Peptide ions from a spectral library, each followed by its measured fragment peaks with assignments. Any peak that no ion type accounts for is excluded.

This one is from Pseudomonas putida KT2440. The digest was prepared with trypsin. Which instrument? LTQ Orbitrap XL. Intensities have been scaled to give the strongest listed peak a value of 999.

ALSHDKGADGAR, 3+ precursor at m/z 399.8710
(86.097 : 732) imm. L/I
(110.071 : 113) imm. H
(157.134 : 999) a2
(175.119 : 68) y1
(185.128 : 164) b2
(225.099 : 491) internal-SH
(303.178 : 375) y3
(309.487 : 207) y9+++
(338.497 : 282) y10+++
(340.126 : 72) internal-SHD
(395.195 : 58) y8++
(418.205 : 65) y4
(463.726 : 361) y9++
(507.242 : 936) y10++
(546.266 : 293) y6
(563.784 : 58) y11++
(674.361 : 227) y7
(789.386 : 268) y8
Assignment confidence: very high